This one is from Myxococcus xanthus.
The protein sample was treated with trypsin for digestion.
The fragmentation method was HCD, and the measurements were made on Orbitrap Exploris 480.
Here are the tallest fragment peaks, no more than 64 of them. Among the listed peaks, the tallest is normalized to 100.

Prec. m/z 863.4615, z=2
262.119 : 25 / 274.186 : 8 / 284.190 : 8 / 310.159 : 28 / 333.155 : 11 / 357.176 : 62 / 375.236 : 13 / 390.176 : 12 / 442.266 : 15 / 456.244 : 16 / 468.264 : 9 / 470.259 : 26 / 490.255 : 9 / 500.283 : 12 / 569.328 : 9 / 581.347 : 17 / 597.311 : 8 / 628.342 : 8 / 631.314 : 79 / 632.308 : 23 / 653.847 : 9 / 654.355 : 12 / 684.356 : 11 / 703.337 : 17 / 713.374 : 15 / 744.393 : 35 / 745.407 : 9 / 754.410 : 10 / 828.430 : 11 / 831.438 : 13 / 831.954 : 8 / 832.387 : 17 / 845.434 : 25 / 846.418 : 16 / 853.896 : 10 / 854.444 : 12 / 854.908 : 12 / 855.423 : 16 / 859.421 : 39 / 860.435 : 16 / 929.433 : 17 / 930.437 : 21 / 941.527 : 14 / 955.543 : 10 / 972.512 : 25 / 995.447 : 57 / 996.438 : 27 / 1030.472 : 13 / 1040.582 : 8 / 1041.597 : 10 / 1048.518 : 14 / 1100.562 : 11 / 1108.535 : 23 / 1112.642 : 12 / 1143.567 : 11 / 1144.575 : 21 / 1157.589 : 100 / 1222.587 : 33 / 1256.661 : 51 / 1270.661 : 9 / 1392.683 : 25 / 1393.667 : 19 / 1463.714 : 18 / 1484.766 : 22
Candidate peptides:
- IQDIVGQIDIPTSGGGR - 99%
Modified residues: none
Elemental formula: C73H124N22O26
Theoretical neutral mass: 1724.9057 Da
Mass error: +1.6 ppm
Order not shown by the fragments: I1-Q2, P11-R17
Peak labels: 357.176 b3; 442.266 a4; 456.244 int. QDIV; 470.259 b4; 569.328 b5; 631.314 y7; 744.393 y8; 754.410 b7; 854.444 p-H2O++; 859.421 y9; 972.512 y10; 1100.562 y11; 1157.589 y12; 1256.661 y13; 1484.766 y15